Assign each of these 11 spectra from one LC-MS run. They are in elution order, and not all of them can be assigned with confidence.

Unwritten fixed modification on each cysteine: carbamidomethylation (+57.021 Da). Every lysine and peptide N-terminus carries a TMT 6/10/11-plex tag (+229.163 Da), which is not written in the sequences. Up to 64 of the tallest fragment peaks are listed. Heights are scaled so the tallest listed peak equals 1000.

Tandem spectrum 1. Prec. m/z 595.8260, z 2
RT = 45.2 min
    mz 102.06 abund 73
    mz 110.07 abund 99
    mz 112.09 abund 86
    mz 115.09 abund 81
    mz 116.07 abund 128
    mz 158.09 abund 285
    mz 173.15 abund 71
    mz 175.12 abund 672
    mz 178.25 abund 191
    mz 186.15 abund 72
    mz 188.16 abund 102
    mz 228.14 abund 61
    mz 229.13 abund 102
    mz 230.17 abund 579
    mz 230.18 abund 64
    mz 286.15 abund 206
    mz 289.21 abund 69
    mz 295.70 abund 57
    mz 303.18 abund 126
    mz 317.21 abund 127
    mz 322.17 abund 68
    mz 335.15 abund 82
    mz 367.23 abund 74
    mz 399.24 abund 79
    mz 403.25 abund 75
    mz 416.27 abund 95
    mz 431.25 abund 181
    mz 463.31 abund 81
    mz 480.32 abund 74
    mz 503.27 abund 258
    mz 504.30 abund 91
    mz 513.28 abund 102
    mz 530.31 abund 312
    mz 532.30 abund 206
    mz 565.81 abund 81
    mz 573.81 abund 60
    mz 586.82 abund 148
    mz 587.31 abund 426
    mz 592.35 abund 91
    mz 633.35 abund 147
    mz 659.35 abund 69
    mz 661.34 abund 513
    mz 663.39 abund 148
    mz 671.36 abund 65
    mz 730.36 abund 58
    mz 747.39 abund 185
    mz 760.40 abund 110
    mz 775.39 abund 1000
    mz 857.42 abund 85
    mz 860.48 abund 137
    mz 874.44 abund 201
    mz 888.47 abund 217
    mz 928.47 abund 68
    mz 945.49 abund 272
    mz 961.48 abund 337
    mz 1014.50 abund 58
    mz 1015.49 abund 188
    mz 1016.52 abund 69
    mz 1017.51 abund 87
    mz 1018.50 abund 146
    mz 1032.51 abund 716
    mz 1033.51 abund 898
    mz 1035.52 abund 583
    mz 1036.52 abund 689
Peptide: SNTENIGAR
Reliability: 99%
Explained intensity: 56%
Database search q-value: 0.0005
Measured neutral mass: 1189.637 Da
Order taken from the database: none
Interpreted peaks: y1 +R = 175.12; y3 +GA = 303.18; y4 +I = 416.27; y5 +N = 530.31; y6 +E = 659.35; y7 +T = 760.40; y8 +N = 874.44; b1 +S = 317.21; b2 +N = 431.25; b3 +T = 532.30; b4 +E = 661.34; b5 +N = 775.39; b6 +I = 888.47; b7 +G = 945.49; b8 +A = 1016.52; y1-NH3 = 158.09; y2-NH3 = 229.13; y3-NH3 = 286.15; y4-NH3 = 399.24; y5-NH3 = 513.28; y8-NH3 = 857.42; b7-NH3 = 928.47; a1 = 289.21; a2 = 403.25; a3 = 504.30; a4 = 633.35; a5 = 747.39; a6 = 860.48; precursor-H2O^2 = 586.82; precursor-NH3^2 = 587.31; int NI = 228.14; Imm-E = 102.06; Imm-R-NH3 = 112.09; cleaved tag = 230.17

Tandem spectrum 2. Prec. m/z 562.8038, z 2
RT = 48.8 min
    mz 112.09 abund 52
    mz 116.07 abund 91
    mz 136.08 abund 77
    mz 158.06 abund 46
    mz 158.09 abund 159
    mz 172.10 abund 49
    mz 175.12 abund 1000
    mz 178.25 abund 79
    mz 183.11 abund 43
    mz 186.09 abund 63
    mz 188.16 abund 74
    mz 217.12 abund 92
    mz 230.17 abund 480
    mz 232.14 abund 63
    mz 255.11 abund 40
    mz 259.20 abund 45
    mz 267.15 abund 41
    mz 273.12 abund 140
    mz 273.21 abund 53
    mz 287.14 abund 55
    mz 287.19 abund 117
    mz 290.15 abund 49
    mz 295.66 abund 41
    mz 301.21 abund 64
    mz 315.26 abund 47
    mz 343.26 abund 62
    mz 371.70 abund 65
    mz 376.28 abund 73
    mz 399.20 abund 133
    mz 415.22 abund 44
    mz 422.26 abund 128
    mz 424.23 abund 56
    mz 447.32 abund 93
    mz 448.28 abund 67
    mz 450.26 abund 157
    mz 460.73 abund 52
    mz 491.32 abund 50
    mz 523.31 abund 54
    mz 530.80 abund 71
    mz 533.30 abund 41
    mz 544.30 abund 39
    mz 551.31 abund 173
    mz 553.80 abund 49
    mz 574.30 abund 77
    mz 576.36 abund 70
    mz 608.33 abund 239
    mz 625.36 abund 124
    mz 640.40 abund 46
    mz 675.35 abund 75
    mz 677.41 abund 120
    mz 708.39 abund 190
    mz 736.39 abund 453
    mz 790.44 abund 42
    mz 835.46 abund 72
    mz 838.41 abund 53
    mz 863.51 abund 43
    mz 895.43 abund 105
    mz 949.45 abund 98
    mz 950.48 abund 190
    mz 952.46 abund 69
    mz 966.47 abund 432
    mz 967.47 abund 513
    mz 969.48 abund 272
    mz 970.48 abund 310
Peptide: GYTGQVDR
Reliability: 99%
Explained intensity: 52%
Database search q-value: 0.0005
Measured neutral mass: 1123.593 Da
Order taken from the database: none
Interpreted peaks: y1 +R = 175.12; y2 +D = 290.15; y5 +GQV = 574.30; y6 +T = 675.35; y7 +Y = 838.41; b1 +G = 287.19; b2 +Y = 450.26; b3 +T = 551.31; b4 +G = 608.33; b5 +Q = 736.39; b6 +V = 835.46; b7 +D = 950.48; y1-NH3 = 158.09; y2-NH3 = 273.12; b3-H2O = 533.30; a1 = 259.20; a2 = 422.26; a3 = 523.31; a5 = 708.39; precursor-H2O^2 = 553.80; int GQ = 186.09; int TGQ = 287.14; Imm-R-NH3 = 112.09; Imm-Y = 136.08; cleaved tag = 230.17

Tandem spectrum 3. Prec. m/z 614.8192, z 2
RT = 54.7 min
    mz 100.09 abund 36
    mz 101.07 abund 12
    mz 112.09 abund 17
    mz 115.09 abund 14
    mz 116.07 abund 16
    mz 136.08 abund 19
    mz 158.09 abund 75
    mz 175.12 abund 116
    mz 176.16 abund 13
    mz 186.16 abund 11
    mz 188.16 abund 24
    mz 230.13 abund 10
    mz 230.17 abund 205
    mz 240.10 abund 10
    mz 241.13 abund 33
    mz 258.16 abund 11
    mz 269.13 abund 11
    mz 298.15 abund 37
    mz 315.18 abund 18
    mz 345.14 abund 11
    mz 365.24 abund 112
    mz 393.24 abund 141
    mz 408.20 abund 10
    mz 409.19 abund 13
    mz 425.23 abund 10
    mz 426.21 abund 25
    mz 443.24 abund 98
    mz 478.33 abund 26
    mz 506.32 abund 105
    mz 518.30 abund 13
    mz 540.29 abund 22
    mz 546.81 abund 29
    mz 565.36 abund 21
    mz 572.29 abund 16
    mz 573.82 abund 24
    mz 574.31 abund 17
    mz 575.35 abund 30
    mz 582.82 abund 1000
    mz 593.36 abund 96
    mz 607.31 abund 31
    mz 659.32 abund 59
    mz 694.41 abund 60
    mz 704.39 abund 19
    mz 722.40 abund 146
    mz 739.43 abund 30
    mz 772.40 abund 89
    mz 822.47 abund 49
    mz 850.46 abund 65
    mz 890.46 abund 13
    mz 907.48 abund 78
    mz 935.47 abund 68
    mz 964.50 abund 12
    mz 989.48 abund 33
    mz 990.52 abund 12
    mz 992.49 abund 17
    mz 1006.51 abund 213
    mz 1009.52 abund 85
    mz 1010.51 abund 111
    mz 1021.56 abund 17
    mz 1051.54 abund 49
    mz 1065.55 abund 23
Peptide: YLSEQGM[Oxidation]R
Reliability: 99%
Explained intensity: 72%
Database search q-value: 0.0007
Measured neutral mass: 1227.624 Da
Order taken from the database: none
Interpreted peaks: y1 +R = 175.12; b1 +Y = 393.24; b2 +L = 506.32; b3 +S = 593.36; b4 +E = 722.40; b5 +Q = 850.46; b6 +G = 907.48; y1-NH3 = 158.09; y2-CH4SO = 258.16; y3-CH4SO = 315.18; y4-CH4SO = 443.24; y5-CH4SO = 572.29; y6-CH4SO = 659.32; y7-CH4SO = 772.40; b3-H2O = 575.35; b4-H2O = 704.39; b6-NH3 = 890.46; b7-CH4SO = 990.52; a1 = 365.24; a2 = 478.33; a3 = 565.36; a4 = 694.41; a5 = 822.47; precursor-CH4SO^2 = 582.82; int SEQ = 345.14; Imm-Q = 101.07; Imm-R-NH3 = 112.09; Imm-Y = 136.08; cleaved tag = 230.17

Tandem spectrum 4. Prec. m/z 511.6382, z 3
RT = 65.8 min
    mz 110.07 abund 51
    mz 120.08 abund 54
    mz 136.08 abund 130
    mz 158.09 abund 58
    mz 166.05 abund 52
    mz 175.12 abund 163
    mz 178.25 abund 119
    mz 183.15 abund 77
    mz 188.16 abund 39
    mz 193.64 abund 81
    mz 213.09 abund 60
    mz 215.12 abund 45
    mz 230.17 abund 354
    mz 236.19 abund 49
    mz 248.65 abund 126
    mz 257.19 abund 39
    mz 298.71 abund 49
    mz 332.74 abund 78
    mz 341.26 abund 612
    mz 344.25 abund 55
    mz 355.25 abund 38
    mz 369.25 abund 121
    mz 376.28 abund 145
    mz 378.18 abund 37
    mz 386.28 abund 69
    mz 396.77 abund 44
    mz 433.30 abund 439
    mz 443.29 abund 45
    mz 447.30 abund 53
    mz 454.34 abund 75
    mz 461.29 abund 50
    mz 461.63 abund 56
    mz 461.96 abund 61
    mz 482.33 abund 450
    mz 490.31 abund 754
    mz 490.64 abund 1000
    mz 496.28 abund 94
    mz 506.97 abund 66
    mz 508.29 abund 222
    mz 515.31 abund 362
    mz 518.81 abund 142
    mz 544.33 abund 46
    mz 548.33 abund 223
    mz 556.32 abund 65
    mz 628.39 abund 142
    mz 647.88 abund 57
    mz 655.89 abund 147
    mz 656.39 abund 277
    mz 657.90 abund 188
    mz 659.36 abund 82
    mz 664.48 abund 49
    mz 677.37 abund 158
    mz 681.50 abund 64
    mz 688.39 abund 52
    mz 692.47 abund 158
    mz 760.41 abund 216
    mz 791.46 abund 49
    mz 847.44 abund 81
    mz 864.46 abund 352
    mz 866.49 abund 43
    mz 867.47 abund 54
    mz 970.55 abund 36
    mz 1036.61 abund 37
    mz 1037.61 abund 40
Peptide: RLPIM[Oxidation]EN[Deamidated]GK
Reliability: 99%
Explained intensity: 47%
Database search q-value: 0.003
Measured neutral mass: 1531.893 Da
Order taken from the database: L2-P3
Interpreted peaks: y1 +K = 376.28; y2 +G = 433.30; y3 +N[Deamidated] = 548.33; y4 +E = 677.37; b1 +R = 386.28; b1^2 = 193.64; b3^2 +LP = 298.71; b4^2 +I = 355.25; y4-H2O = 659.36; y5-CH4SO = 760.41; y7-CH4SO = 970.55; b2-NH3 = 482.33; b4-NH3 = 692.47; b7-CH4SO = 1036.61; precursor-CH4SO^3 = 490.31; cleaved tag = 230.17; precursor-CH4SO^3 13C = 490.64; b7-CH4SO 13C = 1037.61

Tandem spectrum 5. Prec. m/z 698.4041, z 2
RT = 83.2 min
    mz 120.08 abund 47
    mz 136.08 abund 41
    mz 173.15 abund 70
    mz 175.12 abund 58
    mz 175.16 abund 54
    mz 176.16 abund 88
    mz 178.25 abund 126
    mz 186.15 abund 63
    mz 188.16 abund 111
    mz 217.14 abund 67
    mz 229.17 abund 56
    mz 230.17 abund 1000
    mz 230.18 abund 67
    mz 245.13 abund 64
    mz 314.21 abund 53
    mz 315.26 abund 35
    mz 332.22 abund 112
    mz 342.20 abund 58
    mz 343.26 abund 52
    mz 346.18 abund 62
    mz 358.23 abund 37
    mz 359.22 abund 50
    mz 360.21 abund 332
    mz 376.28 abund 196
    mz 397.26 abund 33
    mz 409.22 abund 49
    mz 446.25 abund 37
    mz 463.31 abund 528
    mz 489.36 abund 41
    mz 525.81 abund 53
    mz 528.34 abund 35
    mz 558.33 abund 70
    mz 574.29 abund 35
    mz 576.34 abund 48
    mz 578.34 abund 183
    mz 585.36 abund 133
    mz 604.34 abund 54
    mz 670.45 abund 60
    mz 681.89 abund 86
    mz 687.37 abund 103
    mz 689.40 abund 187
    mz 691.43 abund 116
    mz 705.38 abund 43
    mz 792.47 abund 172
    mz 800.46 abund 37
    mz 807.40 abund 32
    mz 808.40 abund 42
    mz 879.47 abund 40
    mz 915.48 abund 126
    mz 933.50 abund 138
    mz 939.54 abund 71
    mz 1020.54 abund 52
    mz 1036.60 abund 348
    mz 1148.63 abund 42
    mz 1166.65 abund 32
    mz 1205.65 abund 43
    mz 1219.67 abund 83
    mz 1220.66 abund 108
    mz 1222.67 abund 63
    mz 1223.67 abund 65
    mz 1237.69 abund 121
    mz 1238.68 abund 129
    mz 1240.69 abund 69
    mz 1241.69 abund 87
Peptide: no confident match
Measured neutral mass: 1394.794 Da

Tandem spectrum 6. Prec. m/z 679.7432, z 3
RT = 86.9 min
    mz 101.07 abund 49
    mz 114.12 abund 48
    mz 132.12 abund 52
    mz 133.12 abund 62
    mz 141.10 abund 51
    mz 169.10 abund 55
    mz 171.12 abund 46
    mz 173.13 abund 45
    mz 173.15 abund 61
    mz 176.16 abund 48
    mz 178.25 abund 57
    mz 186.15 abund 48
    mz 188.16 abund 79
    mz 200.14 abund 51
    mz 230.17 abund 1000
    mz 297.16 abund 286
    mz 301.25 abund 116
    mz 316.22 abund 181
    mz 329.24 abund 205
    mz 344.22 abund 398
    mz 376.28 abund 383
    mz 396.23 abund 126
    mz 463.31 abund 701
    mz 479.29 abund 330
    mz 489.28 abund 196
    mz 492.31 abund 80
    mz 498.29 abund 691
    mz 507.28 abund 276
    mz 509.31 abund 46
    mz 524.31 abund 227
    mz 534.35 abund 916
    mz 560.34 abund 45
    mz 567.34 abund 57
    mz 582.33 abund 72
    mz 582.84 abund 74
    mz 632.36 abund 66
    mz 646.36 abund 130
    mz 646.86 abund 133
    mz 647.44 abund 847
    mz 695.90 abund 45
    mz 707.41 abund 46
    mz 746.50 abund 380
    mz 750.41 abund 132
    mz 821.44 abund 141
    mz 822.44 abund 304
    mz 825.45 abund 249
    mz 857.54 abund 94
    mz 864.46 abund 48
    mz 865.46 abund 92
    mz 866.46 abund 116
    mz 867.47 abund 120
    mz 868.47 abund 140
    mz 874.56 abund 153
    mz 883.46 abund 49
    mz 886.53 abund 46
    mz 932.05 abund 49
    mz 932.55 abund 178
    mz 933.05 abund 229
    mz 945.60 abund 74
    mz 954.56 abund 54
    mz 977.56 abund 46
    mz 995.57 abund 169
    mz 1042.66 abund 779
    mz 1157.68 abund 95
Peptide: not identified
Measured neutral mass: 2036.208 Da

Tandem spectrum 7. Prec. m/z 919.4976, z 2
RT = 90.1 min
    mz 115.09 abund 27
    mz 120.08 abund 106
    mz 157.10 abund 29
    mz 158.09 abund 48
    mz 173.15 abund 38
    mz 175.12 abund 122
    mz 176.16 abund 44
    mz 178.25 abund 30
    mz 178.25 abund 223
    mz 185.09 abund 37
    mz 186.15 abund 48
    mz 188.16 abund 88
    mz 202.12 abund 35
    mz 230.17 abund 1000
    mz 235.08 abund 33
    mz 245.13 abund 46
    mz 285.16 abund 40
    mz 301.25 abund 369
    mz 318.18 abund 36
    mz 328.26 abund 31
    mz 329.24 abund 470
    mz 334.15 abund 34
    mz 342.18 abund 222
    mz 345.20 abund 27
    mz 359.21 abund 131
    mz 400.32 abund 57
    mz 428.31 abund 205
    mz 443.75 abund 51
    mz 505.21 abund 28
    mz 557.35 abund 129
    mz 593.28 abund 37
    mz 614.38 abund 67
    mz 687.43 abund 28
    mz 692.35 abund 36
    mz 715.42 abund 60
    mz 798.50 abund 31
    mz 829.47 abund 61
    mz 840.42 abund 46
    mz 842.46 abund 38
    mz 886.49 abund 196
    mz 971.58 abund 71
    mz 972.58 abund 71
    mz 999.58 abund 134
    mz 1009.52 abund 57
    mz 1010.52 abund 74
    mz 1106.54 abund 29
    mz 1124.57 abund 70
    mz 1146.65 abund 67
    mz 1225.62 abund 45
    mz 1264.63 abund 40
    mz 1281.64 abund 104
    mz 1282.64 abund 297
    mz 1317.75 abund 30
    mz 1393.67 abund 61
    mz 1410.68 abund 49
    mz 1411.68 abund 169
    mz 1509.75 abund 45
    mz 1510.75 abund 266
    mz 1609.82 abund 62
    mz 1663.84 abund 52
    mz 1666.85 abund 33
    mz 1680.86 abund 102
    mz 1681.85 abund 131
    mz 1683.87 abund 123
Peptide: VVEGTNGLFVAM[Dioxidation]PSR
Reliability: 90%
Explained intensity: 65%
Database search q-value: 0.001
Measured neutral mass: 1836.981 Da
Order taken from the database: A11-M12, P13-S14
Interpreted peaks: y1 +R = 175.12; y3 +PS = 359.21; y5 +AM[Dioxidation] = 593.28; y6 +V = 692.35; y9 +GLF = 1009.52; y12 +GTN = 1281.64; y13 +E = 1410.68; y14 +V = 1509.75; b1 +V = 329.24; b2 +V = 428.31; b3 +E = 557.35; b4 +G = 614.38; b5 +T = 715.42; b6 +N = 829.47; b7 +G = 886.49; b8 +L = 999.58; b9 +F = 1146.65; y1-NH3 = 158.09; y2-NH3 = 245.13; y3-NH3 = 342.18; y4-NH3 = 505.21; y10-NH3 = 1106.54; a1 = 301.25; a2 = 400.32; a5 = 687.43; a8 = 971.58; int PS-CO = 157.10; int PS = 185.09; int AM[Dioxidation] = 235.08; int NGL = 285.16; int GLF = 318.18; int VAM[Dioxidation] = 334.15; Imm-F = 120.08; cleaved tag = 230.17; a8 13C = 972.58

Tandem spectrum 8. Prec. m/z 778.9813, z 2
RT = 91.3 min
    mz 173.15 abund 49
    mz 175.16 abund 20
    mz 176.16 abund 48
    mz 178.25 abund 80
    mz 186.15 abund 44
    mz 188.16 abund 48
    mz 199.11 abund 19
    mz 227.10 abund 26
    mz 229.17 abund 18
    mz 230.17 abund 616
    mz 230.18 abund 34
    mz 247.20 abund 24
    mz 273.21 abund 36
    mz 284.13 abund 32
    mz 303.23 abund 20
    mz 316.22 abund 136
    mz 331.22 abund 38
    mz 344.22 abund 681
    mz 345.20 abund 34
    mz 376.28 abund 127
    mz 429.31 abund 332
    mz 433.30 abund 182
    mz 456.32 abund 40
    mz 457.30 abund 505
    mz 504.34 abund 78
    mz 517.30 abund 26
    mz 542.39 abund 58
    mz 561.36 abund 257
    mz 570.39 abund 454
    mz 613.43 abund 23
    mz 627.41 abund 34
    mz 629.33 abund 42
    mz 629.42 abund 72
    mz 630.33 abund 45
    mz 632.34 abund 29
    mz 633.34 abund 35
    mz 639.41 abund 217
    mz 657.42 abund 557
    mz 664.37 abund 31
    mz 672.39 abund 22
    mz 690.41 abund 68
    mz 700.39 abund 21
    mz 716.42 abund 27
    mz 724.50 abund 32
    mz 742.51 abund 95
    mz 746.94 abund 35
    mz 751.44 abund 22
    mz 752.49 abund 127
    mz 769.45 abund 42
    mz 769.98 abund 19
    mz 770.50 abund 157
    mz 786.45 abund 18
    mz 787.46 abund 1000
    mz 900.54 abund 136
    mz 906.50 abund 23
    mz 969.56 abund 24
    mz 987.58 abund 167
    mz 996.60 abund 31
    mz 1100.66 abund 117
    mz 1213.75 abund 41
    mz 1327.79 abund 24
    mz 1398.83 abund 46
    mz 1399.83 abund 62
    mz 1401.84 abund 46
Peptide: NILSLPEGAGK
Reliability: 99%
Explained intensity: 85%
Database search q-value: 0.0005
Measured neutral mass: 1555.948 Da
Order taken from the database: none
Interpreted peaks: y1 +K = 376.28; y2 +G = 433.30; y3 +A = 504.34; y4 +G = 561.36; y5 +E = 690.41; y6 +P = 787.46; y7 +L = 900.54; y8 +S = 987.58; y9 +L = 1100.66; y10 +I = 1213.75; b1 +N = 344.22; b2 +I = 457.30; b3 +L = 570.39; b4 +S = 657.42; b5 +L = 770.50; b7 +PE = 996.60; y5-H2O = 672.39; y6-H2O = 769.45; y8-H2O = 969.56; b4-H2O = 639.41; b5-H2O = 752.49; a1 = 316.22; a2 = 429.31; a3 = 542.39; a4 = 629.42; a5 = 742.51; precursor-H2O^2 = 769.98; int PE-CO = 199.11; int PE = 227.10; int PEG = 284.13; cleaved tag = 230.17

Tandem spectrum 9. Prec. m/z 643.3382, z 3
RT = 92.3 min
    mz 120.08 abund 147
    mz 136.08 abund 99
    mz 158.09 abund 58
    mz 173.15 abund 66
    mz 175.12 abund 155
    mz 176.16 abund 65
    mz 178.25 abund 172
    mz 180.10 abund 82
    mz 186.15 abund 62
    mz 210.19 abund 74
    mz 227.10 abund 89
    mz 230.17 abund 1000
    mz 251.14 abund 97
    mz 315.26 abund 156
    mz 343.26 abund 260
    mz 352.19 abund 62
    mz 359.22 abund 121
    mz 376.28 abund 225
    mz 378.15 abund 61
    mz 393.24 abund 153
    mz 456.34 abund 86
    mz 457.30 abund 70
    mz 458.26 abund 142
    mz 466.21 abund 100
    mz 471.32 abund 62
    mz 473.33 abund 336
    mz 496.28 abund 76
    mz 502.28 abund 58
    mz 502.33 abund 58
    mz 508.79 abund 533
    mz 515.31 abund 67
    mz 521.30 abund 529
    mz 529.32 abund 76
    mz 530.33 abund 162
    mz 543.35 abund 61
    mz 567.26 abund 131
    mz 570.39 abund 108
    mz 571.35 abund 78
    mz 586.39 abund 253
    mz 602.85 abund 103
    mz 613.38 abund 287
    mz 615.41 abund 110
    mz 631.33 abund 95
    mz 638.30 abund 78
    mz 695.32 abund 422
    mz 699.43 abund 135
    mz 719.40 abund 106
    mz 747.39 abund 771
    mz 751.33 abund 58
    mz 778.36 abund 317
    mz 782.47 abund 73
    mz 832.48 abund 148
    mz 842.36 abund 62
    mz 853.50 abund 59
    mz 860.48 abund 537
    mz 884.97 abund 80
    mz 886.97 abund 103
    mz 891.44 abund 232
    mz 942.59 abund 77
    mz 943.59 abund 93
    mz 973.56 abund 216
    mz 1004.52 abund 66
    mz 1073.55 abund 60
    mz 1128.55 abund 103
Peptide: YQPEIILM[Oxidation]GATAM[Dioxidation]GR
Reliability: 85%
Explained intensity: 50%
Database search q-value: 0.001
Measured neutral mass: 1926.993 Da
Order taken from the database: P3-E4, A12-G14
Interpreted peaks: y1 +R = 175.12; y4 +AM[Dioxidation]G = 466.21; y5 +T = 567.26; y6 +A = 638.30; y7 +G = 695.32; y8 +M[Oxidation] = 842.36; b1 +Y = 393.24; b2 +Q = 521.30; b4 +PE = 747.39; b5 +I = 860.48; b6 +I = 973.56; y1-NH3 = 158.09; y3-NH3 = 378.15; y8-CH4SO = 778.36; y9-CH4SO = 891.44; y10-CH4SO = 1004.52; a4 = 719.40; a5 = 832.48; Imm-Y = 136.08; cleaved tag = 230.17

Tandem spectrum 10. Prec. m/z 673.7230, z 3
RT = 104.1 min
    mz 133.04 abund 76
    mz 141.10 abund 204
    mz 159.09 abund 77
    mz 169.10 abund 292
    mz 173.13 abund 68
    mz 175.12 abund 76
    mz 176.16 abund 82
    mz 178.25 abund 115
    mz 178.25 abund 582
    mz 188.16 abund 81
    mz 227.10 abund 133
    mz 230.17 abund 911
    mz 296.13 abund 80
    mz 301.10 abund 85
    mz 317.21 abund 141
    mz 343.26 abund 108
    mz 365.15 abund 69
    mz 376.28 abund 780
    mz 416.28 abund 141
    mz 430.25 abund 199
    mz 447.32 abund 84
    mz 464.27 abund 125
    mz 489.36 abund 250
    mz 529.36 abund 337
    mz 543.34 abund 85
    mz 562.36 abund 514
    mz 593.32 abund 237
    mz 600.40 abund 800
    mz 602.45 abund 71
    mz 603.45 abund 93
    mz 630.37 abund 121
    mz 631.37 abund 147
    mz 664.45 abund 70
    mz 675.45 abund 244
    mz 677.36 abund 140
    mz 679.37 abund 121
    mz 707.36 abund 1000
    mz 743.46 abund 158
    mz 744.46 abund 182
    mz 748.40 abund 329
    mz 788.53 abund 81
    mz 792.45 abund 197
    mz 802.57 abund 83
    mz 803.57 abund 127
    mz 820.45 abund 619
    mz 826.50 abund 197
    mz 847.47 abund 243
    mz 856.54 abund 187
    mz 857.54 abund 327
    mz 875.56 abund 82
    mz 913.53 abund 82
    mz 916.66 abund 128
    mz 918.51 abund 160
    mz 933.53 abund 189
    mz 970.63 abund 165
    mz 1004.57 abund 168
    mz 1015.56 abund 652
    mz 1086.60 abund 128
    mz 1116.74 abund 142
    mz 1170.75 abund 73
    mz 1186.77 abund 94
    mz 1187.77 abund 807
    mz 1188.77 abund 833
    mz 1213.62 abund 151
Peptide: SVIAPESCASILWK
Reliability: 99%
Explained intensity: 30%
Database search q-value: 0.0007
Measured neutral mass: 2018.147 Da
Order taken from the database: P5-E6, C8-A9
Interpreted peaks: y1 +K = 376.28; y2 +W = 562.36; y3 +L = 675.45; y4 +I = 788.53; y5 +S = 875.56; b1 +S = 317.21; b2 +V = 416.28; b3 +I = 529.36; b4 +A = 600.40; b6 +PE = 826.50; b7 +S = 913.53; b10-H2O = 1213.62; Imm-C(cam) = 133.04; Imm-W = 159.09; cleaved tag = 230.17

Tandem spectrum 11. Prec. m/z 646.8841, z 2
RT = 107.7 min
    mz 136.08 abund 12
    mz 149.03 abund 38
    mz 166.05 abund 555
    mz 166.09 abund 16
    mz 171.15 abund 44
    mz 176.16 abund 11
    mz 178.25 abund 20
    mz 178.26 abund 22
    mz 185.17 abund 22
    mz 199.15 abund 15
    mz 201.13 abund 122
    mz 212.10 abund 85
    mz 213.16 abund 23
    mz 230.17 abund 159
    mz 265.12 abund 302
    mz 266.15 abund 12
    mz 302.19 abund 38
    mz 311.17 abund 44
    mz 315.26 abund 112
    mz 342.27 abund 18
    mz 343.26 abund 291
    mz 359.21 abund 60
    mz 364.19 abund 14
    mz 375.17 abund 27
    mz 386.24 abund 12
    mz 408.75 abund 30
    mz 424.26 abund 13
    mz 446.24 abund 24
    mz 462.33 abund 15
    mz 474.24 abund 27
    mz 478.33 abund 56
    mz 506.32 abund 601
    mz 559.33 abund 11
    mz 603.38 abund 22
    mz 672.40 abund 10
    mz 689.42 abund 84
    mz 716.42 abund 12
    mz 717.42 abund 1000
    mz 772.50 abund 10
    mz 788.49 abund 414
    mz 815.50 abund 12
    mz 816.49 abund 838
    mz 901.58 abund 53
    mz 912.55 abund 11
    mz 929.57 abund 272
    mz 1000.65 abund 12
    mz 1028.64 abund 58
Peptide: IYPNVIVVM[Oxidation]
Reliability: 99%
Explained intensity: 93%
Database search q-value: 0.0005
Measured neutral mass: 1291.754 Da
Order taken from the database: none
Interpreted peaks: y1 +M[Oxidation] = 166.05; y2 +V = 265.12; y3 +V = 364.19; b1 +I = 343.26; b2 +Y = 506.32; b3 +P = 603.38; b4 +N = 717.42; b5 +V = 816.49; b6 +I = 929.57; b7 +V = 1028.64; y2-CH4SO = 201.13; b6-NH3 = 912.55; a1 = 315.26; a2 = 478.33; a4 = 689.42; a5 = 788.49; a6 = 901.58; a7 = 1000.65; int VV-CO = 171.15; int VI-CO = 185.17; int VV = 199.15; int PN = 212.10; int VI = 213.16; int PNV = 311.17; int YPN = 375.17; int PNVI = 424.26; int YPNV = 474.24; Imm-Y = 136.08; cleaved tag = 230.17

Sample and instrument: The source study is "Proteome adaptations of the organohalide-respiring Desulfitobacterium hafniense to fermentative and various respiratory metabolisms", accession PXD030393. Source species: Desulfitobacterium hafniense DCB-2. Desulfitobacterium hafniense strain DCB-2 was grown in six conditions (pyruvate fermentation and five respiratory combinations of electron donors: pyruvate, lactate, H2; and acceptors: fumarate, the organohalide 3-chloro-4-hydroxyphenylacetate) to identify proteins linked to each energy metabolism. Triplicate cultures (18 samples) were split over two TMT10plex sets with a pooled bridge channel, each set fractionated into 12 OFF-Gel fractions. Recorded for this sample: strain: DCB-2; material: cells; extract: OFF-Gel peptide fraction; fraction: 07. Protease for the digest: trypsin. Fragmentation: HCD; instrument: Orbitrap Fusion Lumos.